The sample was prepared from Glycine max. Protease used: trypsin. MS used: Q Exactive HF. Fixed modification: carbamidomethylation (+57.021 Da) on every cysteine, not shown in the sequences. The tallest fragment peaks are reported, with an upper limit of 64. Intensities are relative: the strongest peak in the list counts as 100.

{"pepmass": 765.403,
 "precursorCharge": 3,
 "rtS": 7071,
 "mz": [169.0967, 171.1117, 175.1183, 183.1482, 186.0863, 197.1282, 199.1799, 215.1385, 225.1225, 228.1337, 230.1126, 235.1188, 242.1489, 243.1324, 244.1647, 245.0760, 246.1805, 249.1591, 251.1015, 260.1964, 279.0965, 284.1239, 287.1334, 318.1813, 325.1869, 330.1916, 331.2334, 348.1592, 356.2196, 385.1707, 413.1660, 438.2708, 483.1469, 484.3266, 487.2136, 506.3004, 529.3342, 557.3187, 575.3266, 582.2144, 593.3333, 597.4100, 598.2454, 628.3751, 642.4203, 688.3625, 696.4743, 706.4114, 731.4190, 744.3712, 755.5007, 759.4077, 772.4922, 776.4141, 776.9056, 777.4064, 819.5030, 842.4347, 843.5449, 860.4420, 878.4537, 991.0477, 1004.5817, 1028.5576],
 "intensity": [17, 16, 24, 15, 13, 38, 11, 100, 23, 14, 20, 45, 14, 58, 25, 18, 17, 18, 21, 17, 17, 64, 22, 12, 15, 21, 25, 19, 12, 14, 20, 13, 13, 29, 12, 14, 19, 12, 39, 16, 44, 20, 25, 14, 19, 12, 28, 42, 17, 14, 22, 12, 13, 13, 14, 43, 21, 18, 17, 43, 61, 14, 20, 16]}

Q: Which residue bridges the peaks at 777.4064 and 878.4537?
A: Spacing 101.0473 -> threonine (T), residue mass 101.0477.

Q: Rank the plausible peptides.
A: HPLNIMATPADEGQLLSM[Oxidation]LVK - 99%

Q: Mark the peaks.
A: b2 = 235.1188; y2 = 246.1805; internal PAD = 284.1239; internal PLN = 325.1869; b3-H2O = 330.1916; internal LSM[Oxidation] = 348.1592; internal TPAD = 385.1707; internal PADE = 413.1660; internal PLNI = 438.2708; y4 = 506.3004; y5-CH4SO = 529.3342; b5-H2O = 557.3187; b5 = 575.3266; y5 = 593.3333; internal PADEGQ = 598.2454; y6-CH4SO = 642.4203; b6-H2O = 688.3625; y6 = 706.4114; y7-CH4SO = 755.5007; y14++ = 759.4077; b7 = 777.4064; y7 = 819.5030; b16-H2O++ = 842.4347; y16++ = 860.4420; b8 = 878.4537; y9 = 1004.5817

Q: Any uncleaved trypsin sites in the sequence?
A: It has none.

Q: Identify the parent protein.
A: O-methyltransferase SOMT-9 (SOMT-9, C6SVC4), residues 55 to 75.

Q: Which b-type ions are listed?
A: b2, b5, b7 and b8.